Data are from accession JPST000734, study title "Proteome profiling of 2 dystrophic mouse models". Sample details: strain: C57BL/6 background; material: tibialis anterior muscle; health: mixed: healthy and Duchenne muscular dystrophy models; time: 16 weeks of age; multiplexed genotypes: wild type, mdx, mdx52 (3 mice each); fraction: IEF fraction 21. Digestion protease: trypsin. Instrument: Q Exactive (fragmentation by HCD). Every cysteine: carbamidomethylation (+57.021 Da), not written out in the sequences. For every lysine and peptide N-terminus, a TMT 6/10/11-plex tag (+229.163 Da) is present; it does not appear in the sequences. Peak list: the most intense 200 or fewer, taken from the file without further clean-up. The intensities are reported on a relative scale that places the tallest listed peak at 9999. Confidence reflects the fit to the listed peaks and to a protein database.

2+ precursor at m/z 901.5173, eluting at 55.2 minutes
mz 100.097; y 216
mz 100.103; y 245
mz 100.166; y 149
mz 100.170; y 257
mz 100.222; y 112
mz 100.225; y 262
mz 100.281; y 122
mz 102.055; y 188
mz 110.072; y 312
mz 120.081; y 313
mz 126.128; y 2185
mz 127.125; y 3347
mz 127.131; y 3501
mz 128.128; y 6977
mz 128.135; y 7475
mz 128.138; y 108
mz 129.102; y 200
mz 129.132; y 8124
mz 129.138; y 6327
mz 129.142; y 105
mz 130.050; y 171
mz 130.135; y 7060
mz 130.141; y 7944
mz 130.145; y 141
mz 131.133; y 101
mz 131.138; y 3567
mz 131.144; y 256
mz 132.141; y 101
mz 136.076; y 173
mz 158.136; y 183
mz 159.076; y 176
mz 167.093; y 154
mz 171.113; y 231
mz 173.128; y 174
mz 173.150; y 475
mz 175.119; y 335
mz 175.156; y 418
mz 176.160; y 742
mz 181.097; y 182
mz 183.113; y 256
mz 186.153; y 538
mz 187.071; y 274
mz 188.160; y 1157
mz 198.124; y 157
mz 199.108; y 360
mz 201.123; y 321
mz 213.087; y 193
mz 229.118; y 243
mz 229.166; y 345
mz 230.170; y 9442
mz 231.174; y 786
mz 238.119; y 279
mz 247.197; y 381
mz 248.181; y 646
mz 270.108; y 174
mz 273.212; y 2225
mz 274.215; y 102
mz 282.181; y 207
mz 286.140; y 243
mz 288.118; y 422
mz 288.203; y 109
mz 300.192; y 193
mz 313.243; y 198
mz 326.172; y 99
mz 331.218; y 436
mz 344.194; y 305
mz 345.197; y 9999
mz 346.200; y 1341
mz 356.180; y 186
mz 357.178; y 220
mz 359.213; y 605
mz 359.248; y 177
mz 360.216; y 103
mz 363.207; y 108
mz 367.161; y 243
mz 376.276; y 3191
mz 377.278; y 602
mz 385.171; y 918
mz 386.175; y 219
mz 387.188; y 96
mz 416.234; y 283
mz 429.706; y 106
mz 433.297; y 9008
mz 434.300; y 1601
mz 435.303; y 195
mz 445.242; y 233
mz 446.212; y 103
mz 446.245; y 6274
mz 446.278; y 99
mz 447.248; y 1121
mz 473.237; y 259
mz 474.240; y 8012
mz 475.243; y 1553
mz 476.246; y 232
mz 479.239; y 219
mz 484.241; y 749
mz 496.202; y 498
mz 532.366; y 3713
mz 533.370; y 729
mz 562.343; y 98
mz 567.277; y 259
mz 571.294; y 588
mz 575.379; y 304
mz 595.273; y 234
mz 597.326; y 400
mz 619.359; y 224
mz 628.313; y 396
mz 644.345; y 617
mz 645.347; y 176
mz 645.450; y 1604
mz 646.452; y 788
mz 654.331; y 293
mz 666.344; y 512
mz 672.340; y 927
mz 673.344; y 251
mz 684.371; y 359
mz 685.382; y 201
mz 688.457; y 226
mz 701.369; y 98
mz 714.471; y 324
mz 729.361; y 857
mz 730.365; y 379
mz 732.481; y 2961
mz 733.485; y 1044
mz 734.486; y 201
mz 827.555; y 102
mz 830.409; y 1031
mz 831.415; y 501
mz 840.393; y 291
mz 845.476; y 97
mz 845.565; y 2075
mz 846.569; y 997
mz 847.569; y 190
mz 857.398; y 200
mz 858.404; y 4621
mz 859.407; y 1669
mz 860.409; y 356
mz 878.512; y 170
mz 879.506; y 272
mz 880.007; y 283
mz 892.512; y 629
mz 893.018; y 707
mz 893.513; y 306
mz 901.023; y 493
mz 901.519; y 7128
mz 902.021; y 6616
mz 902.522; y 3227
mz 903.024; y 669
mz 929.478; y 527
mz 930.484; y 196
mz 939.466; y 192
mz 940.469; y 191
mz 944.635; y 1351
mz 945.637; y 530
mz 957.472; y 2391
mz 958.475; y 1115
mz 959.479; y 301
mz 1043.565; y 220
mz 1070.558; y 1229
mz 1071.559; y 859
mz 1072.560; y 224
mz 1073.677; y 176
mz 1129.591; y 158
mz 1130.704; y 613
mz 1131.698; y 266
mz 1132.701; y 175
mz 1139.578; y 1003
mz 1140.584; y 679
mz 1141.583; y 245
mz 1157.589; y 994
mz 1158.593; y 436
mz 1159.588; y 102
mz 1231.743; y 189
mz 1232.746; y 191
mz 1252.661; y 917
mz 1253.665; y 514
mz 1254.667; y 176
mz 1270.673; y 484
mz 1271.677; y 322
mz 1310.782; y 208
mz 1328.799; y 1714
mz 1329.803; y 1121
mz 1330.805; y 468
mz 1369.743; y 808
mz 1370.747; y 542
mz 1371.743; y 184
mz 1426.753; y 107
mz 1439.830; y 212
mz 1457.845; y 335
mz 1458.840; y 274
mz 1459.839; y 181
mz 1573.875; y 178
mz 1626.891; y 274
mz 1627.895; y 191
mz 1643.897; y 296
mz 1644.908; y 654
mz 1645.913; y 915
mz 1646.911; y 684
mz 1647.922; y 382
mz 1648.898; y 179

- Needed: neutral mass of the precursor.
  It comes to 1801.020 Da, via (m/z − 1.00728) × 2.

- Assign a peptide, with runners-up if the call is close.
  DEPTGEVLSLVGK
Assignment confidence: 99%

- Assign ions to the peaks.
  376.28	y1
433.30	y2
532.37	y3
645.45	y4
732.48	y5
845.57	y6
944.64	y7
1073.68	y8
1130.70	y9
1231.74	y10
1328.80	y11
1457.85	y12
345.20	b1
474.24	b2
571.29	b3
672.34	b4
729.36	b5
858.40	b6
957.47	b7
1070.56	b8
1157.59	b9
1270.67	b10
1369.74	b11
1426.75	b12
359.25	y1-NH3
714.47	y5-H2O
827.56	y6-H2O
1310.78	y11-H2O
1439.83	y12-H2O
654.33	b4-H2O
840.39	b6-H2O
939.47	b7-H2O
1139.58	b9-H2O
1252.66	b10-H2O
446.25	a2
644.35	a4
701.37	a5
830.41	a6
929.48	a7
1129.59	a9
892.51	precursor-H2O(2+)
901.52	precursor(2+)
159.08	internal-TG
171.11	internal-PT-CO
173.13	internal-LS-CO
181.10	internal-PT-H2O
183.11	internal-LS-H2O
187.07	internal-GE
199.11	internal-PT
201.12	internal-LS
229.12	internal-EV
270.11	internal-TGE-H2O
282.18	internal-VLS-H2O
286.14	internal-GEV
288.12	internal-TGE
300.19	internal-VLS
385.17	internal-EPTG
387.19	internal-TGEV
484.24	internal-PTGEV
597.33	internal-PTGEVL
102.06	immonium E
230.17	whole tag
126.13	reporter
127.13	reporter
127.13	reporter
128.13	reporter
128.14	reporter
128.14	reporter
129.13	reporter
129.14	reporter
129.14	reporter
130.14	reporter
130.14	reporter
130.15	reporter
131.13	reporter
131.14	reporter
131.14	reporter
132.14	reporter+i
231.17	whole tag+i
346.20	b1+i
377.28	y1+i
386.18	internal-EPTG+i
434.30	y2+i
435.30	y2+2i
447.25	a2+i
475.24	b2+i
476.25	b2+2i
533.37	y3+i
645.35	a4+i
646.45	y4+i
673.34	b4+i
730.37	b5+i
733.49	y5+i
734.49	y5+2i
831.42	a6+i
846.57	y6+i
847.57	y6+2i
859.41	b6+i
860.41	b6+2i
893.02	precursor-H2O(2+)+i
893.51	precursor-H2O(2+)+2i
902.02	precursor(2+)+i
902.52	precursor(2+)+2i
903.02	precursor(2+)+3i
930.48	a7+i
940.47	b7-H2O+i
945.64	y7+i
958.48	b7+i
959.48	b7+2i
1071.56	b8+i
1072.56	b8+2i
1131.70	y9+i
1132.70	y9+2i
1140.58	b9-H2O+i
1141.58	b9-H2O+2i
1158.59	b9+i
1159.59	b9+2i
1232.75	y10+i
1253.67	b10-H2O+i
1254.67	b10-H2O+2i
1271.68	b10+i
1329.80	y11+i
1330.81	y11+2i
1370.75	b11+i
1371.74	b11+2i
1458.84	y12+i
1459.84	y12+2i

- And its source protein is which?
  U5 small nuclear ribonucleoprotein 200 kDa helicase (Snrnp200, Q6P4T2), residues 34 to 46.

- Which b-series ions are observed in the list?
  b1, b2, b3, b4, b5, b6, b7, b8, b9, b10, b11 and b12.